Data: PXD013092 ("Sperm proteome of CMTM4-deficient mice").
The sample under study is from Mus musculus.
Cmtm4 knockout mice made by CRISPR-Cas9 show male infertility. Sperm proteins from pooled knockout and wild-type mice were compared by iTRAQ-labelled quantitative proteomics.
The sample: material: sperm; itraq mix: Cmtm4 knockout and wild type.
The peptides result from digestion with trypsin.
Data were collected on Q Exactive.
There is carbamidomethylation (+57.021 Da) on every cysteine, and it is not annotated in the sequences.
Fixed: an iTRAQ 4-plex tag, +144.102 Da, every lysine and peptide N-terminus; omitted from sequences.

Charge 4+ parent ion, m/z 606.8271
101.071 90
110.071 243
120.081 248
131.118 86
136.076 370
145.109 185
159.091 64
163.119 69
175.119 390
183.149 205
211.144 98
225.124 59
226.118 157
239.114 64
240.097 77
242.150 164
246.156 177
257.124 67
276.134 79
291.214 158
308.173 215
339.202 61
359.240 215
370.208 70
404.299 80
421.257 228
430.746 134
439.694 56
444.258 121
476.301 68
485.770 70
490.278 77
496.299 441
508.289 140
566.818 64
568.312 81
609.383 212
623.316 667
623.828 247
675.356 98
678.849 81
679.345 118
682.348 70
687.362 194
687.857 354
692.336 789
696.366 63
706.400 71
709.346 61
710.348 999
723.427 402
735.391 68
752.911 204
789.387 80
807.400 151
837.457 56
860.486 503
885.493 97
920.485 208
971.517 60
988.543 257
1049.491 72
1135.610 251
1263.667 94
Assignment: YISDSPILQQFQHNIHLAR (prob. 99%)
PTMs: only the fixed ones | Chemical formula: C107[13C]3H170N31[15N]O30 | Precursor error: -1.6 ppm | Share of listed intensity explained: 82% | Source protein: Nicotinamide/nicotinic acid mononucleotide adenylyltransferase 3 (Nmnat3, Q99JR6) | Location: 174-192 | Taxon: Mus musculus | Precursor neutral mass: 2423.279 Da | Order taken from the database: none
Peak labels: 101.071: Q immonium, 110.071: H immonium, 120.081: F immonium, 136.076: Y immonium, 145.109: cleaved tag, 175.119: y1, 183.149: int PI-CO, 211.144: int PI, 242.150: int LQ, 246.156: y2, 257.124: int QQ, 276.134: int QF, 308.173: b1, 359.240: y3, 370.208: int LQQ, 421.257: b2, 430.746: y7^2+, 490.278: b3-H2O, 496.299: y4, 508.289: b3, 568.312: y9^2+, 609.383: y5, 623.316: b4, 623.828: y10-NH3^2+, 682.348: a5, 687.857: y11-NH3^2+, 692.336: b5-H2O, 696.366: y11^2+, 706.400: y6-NH3, 710.348: b5, 723.427: y6, 752.911: y12^2+, 789.387: b6-H2O, 807.400: b6, 860.486: y7, 920.485: b7, 971.517: y8-NH3, 988.543: y8, 1135.610: y9, 1263.667: y10